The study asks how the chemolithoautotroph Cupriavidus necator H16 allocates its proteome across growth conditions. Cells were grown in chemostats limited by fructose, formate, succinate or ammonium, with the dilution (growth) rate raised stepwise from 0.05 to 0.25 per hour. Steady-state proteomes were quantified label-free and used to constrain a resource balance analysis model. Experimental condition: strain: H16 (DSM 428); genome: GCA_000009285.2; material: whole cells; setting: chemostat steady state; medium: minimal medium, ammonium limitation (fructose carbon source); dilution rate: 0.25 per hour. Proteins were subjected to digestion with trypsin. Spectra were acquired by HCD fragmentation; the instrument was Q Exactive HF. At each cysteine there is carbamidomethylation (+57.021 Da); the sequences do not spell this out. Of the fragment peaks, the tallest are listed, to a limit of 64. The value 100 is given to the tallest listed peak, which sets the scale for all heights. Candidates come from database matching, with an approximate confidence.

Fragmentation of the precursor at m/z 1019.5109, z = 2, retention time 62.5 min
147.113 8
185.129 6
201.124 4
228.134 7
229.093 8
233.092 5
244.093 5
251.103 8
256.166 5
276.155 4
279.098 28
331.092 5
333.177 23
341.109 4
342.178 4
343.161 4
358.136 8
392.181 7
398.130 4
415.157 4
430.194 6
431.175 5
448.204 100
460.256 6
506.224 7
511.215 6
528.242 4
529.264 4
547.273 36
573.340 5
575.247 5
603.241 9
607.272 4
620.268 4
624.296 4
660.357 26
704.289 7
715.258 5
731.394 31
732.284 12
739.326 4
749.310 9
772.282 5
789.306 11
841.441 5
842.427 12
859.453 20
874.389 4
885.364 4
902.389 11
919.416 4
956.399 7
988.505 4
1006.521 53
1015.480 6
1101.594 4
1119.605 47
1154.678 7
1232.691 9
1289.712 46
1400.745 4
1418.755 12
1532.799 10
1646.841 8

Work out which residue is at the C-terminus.
K = lysine.

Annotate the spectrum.
147.113 y1; 185.129 AL internal; 228.134 IN internal; 229.093 NN internal; 244.093 NE internal; 251.103 a2; 276.155 y2; 279.098 b2; 333.177 y3; 342.178 INN internal; 343.161 DIN internal; 358.136 NNE internal; 392.181 b3; 415.157 NNEG internal; 430.194 y4-H2O; 431.175 y4-NH3; 448.204 y4; 460.256 LFQA internal; 506.224 b4; 529.264 y5-H2O; 547.273 y5; 603.241 b5-NH3; 620.268 b5; 660.357 y6; 731.394 y7; 732.284 b6-NH3; 749.310 b6; 789.306 b7-NH3; 841.441 y8-H2O; 842.427 y8-NH3; 859.453 y8; 902.389 b8-NH3; 919.416 b8; 988.505 y9-H2O; 1006.521 y9; 1015.480 b9-NH3; 1101.594 y10-H2O; 1119.605 y10; 1232.691 y11; 1289.712 y12; 1400.745 y13-H2O; 1418.755 y13; 1532.799 y14; 1646.841 y15

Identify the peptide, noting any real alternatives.
#1 YDINNEGLLFQALVN(+0.98)GEK (high, 99%)

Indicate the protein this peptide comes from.
DUF1488 domain-containing protein (H16_A1365, Q0KBX0), residues 11 to 28.

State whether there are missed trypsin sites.
No missed sites.

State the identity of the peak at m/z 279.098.
The signal at m/z 279.098 is annotated b2: the first 2 residues (YD), charge 1+.

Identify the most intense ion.
m/z 448.204, ion y4, the last 4 residues (NGEK), charge 1+.